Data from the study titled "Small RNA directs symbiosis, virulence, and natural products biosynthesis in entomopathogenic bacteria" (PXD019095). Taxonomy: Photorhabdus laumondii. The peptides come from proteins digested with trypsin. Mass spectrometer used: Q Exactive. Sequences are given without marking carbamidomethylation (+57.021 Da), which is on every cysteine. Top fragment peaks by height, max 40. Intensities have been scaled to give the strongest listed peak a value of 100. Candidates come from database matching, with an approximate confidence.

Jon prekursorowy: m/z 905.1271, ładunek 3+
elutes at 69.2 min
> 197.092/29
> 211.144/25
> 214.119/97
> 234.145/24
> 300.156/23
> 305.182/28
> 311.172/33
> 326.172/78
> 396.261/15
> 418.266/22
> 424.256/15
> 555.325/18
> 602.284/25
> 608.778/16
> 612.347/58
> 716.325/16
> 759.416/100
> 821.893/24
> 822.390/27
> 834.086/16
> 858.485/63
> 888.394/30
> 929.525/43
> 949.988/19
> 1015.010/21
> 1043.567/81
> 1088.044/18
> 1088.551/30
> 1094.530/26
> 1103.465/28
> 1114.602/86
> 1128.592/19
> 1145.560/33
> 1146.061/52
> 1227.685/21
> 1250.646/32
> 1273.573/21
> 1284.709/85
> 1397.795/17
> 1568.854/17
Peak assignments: 197.092: b2-NH3, 211.144: internal PI, 214.119: b2, 234.145: y2, 305.182: y3, 311.172: b3, 326.172: internal PID, 396.261: a4, 418.266: y4, 424.256: b4, 555.325: y5, 602.284: internal PIDFE, 612.347: y6, 716.325: internal PIDFEN, 759.416: y7, 834.086: y24³⁺, 858.485: y8, 929.525: y9, 949.988: y19²⁺, 1043.567: y10, 1088.044: y21²⁺, 1088.551: y21²⁺ isotope, 1114.602: y11, 1145.560: y22²⁺, 1146.061: y22²⁺ isotope, 1227.685: y12, 1284.709: y13, 1397.795: y14, 1568.854: y16
Best candidate: VNPIDFENSEGNLGLANAVFGHLASK (prob. 0.99)
Modifications: none | Calculated monoisotopic mass: 2712.3507 Da | Error: +3.2 ppm | Share of listed intensity explained: 81% | Bonds covered: 19 of 25 | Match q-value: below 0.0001 | Residues the ladder does not order: V1-N2, F6-E7, N8-E10, G11-N12, S25-K26